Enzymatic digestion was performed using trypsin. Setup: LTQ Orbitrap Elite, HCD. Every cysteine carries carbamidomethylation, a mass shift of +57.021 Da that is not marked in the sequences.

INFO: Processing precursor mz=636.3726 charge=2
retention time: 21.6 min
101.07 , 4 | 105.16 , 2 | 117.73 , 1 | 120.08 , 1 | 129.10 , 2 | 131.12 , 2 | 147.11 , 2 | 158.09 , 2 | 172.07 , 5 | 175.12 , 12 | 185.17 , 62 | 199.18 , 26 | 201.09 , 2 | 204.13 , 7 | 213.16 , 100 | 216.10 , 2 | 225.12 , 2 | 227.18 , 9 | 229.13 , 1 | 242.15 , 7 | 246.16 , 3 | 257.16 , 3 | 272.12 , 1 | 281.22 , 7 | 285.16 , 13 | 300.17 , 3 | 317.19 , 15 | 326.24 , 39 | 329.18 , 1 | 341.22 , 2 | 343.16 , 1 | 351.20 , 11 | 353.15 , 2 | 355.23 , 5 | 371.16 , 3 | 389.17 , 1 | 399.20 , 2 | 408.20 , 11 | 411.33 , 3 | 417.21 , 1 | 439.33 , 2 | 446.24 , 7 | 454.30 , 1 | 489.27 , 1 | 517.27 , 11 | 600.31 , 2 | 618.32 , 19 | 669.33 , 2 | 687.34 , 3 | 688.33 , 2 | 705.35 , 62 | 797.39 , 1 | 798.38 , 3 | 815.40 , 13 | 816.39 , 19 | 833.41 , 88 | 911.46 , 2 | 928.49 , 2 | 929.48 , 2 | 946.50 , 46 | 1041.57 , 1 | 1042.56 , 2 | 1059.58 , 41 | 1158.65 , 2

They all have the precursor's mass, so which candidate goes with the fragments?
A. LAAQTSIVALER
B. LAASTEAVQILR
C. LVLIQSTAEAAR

C. Tally of matched b and y ions: 2 for A, 2 for B and 15 for C.

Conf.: 0.99
Peak assignments: 101.07 is immonium Q, 158.09 is y1-NH3, 175.12 is y1, 185.17 is a2, 199.18 is int(LI-CO), 201.09 is int(AE), 213.16 is b2, 216.10 is int(QS), 227.18 is int(LI), 229.13 is y2-NH3, 242.15 is int(IQ), 246.16 is y2, 272.12 is int(AEA), 300.17 is y3-NH3, 317.19 is y3, 326.24 is b3, 329.18 is int(IQS), 343.16 is int(AEAA), 355.23 is int(LIQ), 389.17 is int(STAE), 408.20 is y8-H2O++, 411.33 is a4, 417.21 is y8++, 439.33 is b4, 446.24 is y4, 454.30 is int(VLIQ), 517.27 is y5, 600.31 is y6-H2O, 618.32 is y6, 687.34 is y7-H2O, 688.33 is y7-NH3, 705.35 is y7, 815.40 is y8-H2O, 816.39 is y8-NH3, 833.41 is y8, 928.49 is y9-H2O, 929.48 is y9-H2O iso1, 946.50 is y9, 1041.57 is y10-H2O, 1042.56 is y10-NH3, 1059.58 is y10, 1158.65 is y11